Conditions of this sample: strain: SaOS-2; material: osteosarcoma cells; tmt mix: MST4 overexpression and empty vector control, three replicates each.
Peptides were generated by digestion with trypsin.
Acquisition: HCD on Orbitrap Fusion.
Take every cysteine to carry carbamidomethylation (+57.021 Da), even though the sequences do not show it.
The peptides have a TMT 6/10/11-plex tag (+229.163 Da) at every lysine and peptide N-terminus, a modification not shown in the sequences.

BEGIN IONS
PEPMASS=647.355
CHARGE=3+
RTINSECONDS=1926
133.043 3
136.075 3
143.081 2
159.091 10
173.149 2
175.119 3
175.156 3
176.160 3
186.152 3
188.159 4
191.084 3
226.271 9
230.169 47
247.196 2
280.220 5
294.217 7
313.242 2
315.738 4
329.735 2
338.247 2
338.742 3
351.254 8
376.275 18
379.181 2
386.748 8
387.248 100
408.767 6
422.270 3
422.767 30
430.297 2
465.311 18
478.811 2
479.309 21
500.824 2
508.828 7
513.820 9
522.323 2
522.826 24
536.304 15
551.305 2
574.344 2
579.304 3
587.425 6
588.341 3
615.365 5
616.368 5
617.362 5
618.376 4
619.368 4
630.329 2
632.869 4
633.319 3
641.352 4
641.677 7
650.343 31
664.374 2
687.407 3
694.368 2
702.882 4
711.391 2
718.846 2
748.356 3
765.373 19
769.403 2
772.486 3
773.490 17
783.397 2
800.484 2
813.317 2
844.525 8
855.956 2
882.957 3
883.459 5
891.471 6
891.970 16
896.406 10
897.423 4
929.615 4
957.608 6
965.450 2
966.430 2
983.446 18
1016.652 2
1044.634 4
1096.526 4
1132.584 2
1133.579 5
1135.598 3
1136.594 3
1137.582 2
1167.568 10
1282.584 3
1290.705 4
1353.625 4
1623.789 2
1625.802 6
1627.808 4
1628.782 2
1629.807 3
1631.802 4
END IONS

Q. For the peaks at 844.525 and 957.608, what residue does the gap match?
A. Between the peaks lies a gap of 113.083, matching leucine or isoleucine (L/I), for which the residue mass is 113.084.

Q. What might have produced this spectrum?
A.
- KADALSMDNCK 99%

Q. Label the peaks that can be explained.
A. 133.043 (Imm-C(cam)) | 230.169 (tag ion) | 294.217 (b1²⁺) | 329.735 (b2²⁺) | 376.275 (y1) | 387.248 (b3²⁺) | 422.767 (b4²⁺) | 479.309 (b5²⁺) | 513.820 (b6-H2O²⁺) | 522.826 (b6²⁺) | 536.304 (y2) | 587.425 (b1) | 588.341 (b7²⁺) | 633.319 (y3-NH3) | 641.352 (parent-H2O³⁺) | 641.677 (parent-NH3³⁺) | 650.343 (y3) | 694.368 (b9-NH3²⁺) | 702.882 (b9²⁺) | 748.356 (y4-NH3) | 765.373 (y4) | 773.490 (b3) | 844.525 (b4) | 896.406 (y5) | 929.615 (a5) | 957.608 (b5) | 966.430 (y6-NH3) | 983.446 (y6) | 1016.652 (a6) | 1044.634 (b6) | 1096.526 (y7) | 1167.568 (y8) | 1282.584 (y9) | 1290.705 (b8) | 1353.625 (y10)